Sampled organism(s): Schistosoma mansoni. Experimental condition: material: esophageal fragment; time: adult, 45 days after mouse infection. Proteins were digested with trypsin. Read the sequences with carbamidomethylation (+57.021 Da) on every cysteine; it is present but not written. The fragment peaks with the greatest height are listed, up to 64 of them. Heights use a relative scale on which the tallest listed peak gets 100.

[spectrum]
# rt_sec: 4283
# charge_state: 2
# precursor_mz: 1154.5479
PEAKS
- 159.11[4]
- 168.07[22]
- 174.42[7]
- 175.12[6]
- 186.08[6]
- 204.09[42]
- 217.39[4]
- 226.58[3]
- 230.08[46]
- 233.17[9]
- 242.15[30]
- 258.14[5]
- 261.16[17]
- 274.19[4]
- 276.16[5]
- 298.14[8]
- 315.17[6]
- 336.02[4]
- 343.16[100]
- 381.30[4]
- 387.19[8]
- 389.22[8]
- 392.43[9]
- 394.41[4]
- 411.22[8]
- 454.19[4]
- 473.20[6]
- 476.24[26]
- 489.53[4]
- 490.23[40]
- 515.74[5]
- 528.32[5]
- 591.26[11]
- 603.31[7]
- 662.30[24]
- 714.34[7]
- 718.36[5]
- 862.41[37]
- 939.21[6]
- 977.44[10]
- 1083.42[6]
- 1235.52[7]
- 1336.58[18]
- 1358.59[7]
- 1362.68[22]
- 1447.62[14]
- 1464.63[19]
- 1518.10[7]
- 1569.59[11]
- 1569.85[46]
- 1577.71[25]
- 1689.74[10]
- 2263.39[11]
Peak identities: 276.16 -> y2 | 476.24 -> y4 | 591.26 -> y5 | 662.30 -> y6 | 862.41 -> y8 | 977.44 -> y9 | 1235.52 -> y11 | 1336.58 -> y12 | 1464.63 -> y13 | 1577.71 -> y14 | 230.08 -> b2 | 343.16 -> b3 | 490.23 -> b4 | 603.31 -> b5 | 258.14 -> y2-H2O | 387.19 -> y3-H2O | 1447.62 -> y13-NH3 | 473.20 -> b4-NH3 | 714.34 -> b6-NH3 | 315.17 -> a3 | 233.17 -> internal LF-CO | 242.15 -> internal LQ | 261.16 -> internal LF | 389.22 -> internal FLQ
Interpretation: NDLFLQLQTEQ(+0.98)DSLADAEEK, 0.95
PTMs: deamidation on Q11
Elemental formula: C98H154N24O40
Explained intensity: 63%
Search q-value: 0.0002
Stretches of unproven order: N1-D2, E10-Q11, S13-L14, A17-E18, E19-K20